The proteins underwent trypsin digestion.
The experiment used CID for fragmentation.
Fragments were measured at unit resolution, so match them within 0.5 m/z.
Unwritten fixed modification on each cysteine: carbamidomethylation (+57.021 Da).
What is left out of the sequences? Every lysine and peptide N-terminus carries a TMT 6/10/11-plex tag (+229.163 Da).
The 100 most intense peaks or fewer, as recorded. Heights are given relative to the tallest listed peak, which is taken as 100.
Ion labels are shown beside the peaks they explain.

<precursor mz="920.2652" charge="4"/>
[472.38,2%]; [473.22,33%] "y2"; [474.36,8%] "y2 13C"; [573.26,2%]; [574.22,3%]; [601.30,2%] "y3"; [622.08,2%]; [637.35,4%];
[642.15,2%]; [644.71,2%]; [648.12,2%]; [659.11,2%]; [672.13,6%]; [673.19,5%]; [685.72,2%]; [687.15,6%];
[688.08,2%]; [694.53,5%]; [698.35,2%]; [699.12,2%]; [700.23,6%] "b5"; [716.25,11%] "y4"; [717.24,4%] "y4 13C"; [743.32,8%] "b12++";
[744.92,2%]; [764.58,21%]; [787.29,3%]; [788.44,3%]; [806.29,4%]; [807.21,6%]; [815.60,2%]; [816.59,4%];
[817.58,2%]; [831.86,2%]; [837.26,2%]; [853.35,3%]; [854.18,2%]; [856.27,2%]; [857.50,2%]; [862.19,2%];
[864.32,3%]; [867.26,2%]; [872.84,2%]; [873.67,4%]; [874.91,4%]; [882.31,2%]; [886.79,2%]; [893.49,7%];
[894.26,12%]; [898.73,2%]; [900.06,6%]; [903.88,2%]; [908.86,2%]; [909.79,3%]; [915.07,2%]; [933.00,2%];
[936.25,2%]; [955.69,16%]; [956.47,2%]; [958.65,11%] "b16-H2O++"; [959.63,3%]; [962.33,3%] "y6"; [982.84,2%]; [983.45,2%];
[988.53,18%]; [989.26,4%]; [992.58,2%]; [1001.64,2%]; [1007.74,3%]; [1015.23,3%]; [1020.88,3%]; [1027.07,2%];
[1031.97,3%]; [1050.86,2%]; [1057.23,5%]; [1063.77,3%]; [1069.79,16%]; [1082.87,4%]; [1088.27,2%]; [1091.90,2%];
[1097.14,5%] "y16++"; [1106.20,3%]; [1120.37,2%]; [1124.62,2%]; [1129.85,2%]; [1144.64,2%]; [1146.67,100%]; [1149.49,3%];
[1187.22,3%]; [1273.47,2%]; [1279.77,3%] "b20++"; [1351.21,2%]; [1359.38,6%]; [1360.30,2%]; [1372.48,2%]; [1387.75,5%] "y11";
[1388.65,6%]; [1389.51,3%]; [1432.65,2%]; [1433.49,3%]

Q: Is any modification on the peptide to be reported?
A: Nope.

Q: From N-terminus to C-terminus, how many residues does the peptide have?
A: 28 residues long.

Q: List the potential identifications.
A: TAGQLPFLEGEIFDSVKPGLSAFVDQPK
Posterior probability: 0.99

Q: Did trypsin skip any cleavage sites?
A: No site was missed.

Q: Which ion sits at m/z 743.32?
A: That's b12++ at m/z 743.32, in other words the first 12 residues (TAGQLPFLEGEI), charge 2+.

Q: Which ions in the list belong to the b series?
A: b5, b12 and b20.

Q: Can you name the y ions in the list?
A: y2, y3, y4, y6, y11 and y16.